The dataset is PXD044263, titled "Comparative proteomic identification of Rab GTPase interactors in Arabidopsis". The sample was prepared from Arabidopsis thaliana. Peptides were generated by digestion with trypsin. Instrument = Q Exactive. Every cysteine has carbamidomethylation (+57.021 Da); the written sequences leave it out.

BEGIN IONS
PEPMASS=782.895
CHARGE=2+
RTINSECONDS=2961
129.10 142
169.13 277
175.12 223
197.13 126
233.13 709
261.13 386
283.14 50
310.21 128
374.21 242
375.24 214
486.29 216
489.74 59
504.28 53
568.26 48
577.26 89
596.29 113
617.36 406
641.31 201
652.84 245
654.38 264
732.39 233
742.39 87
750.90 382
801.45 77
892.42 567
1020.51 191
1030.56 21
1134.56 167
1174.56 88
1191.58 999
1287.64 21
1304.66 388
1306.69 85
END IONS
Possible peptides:
1. M[Oxidation]LIGNKCDLESIR (0.99)
Modifications: oxidation on M1
Bonds covered: 10 of 12
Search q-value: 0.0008
Measured neutral mass: 1563.775 Da
Order not fixed by the main ion series: M1-L2, S11-I12
Peak annotations: {"175.12": "y1", "375.24": "y3", "504.28": "y4", "617.36": "y5", "732.39": "y6", "892.42": "y7", "1020.51": "y8", "1134.56": "y9", "1191.58": "y10", "596.29": "y10++", "1304.66": "y11", "652.84": "y11++", "261.13": "b2", "374.21": "b3", "1174.56": "y10-NH3", "1287.64": "y11-NH3", "197.13": "b2-CH4SO", "310.21": "b3-CH4SO", "233.13": "a2", "750.90": "p-CH4SO++"}